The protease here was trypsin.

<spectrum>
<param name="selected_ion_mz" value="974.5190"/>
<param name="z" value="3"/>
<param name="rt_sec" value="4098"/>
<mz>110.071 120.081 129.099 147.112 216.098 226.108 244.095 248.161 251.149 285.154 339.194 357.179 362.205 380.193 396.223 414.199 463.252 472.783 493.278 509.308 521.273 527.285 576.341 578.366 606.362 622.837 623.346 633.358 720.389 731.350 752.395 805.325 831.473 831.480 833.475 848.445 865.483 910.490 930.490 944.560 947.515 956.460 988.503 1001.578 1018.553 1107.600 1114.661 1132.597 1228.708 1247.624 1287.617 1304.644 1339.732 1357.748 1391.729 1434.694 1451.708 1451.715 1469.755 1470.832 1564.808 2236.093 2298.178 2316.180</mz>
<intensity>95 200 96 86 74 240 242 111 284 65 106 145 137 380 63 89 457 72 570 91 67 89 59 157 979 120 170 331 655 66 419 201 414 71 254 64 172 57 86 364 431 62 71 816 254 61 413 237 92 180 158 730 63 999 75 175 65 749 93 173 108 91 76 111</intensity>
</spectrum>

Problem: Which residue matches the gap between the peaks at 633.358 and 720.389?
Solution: The step is 87.031; serine (S) has residue mass 87.032 and matches it.

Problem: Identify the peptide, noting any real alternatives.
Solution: LHEILPQLGINEIFGDNANLSGITNTK
Probability: 99%

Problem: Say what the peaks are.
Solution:
- immonium H, 110.071
- immonium F, 120.081
- y1, 147.112
- internal TN, 216.098
- internal NE, 244.095
- y2, 248.161
- b2, 251.149
- internal GIN, 285.154
- internal INE, 357.179
- y3, 362.205
- b3, 380.193
- internal PQLG, 396.223
- internal GINE, 414.199
- y4, 463.252
- b8(2+), 472.783
- b4, 493.278
- internal PQLGI, 509.308
- y5, 576.341
- a5, 578.366
- b5, 606.362
- y6, 633.358
- y7, 720.389
- b7, 831.473
- y8, 833.475
- y9-NH3, 930.490
- b8, 944.560
- y9, 947.515
- b9, 1001.578
- y10, 1018.553
- b10, 1114.661
- y11, 1132.597
- b11, 1228.708
- y12, 1247.624
- y13-NH3, 1287.617
- y13, 1304.644
- b12-H2O, 1339.732
- b12, 1357.748
- y14-NH3, 1434.694
- y14, 1451.715
- b13, 1470.832
- y15, 1564.808
- y22-H2O, 2298.178
- y22, 2316.180

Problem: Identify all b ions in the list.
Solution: b2, b3, b4, b5, b7, b8, b9, b10, b11, b12 and b13.

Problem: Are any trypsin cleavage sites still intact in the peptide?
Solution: Zero.

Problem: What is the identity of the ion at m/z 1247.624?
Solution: m/z 1247.624 is y12: the last 12 residues (DNANLSGITNTK), charge 1+.